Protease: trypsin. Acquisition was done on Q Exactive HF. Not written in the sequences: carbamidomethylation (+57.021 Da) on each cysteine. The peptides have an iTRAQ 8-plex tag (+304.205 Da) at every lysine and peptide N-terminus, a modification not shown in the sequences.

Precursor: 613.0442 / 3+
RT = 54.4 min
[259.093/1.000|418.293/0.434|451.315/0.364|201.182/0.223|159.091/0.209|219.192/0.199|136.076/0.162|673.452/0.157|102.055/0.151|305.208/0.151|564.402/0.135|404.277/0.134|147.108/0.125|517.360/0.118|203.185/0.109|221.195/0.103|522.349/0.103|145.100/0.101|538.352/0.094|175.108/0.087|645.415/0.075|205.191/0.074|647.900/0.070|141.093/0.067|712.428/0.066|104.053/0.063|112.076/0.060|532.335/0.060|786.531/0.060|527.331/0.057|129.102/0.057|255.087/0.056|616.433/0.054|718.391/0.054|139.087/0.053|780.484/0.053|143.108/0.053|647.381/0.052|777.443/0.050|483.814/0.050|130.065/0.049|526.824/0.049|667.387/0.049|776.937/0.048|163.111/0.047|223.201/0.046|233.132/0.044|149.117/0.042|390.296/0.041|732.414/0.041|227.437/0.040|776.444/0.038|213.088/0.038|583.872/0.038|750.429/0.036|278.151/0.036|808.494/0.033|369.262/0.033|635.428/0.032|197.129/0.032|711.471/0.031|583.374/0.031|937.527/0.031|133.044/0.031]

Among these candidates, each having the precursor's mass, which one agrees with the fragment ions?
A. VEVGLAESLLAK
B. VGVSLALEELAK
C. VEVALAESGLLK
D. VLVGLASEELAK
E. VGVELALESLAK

The answer is D. Ion types: b and y; matched: 4 for A, 4 for B, 3 for C, 8 for D and 4 for E.

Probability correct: 99%
Peak annotations: 102.055: imm. E | 305.208: tag ion | 404.277: b1 | 451.315: y1 | 517.360: b2 | 522.349: y2 | 616.433: b3 | 635.428: y3 | 673.452: b4 | 786.531: b5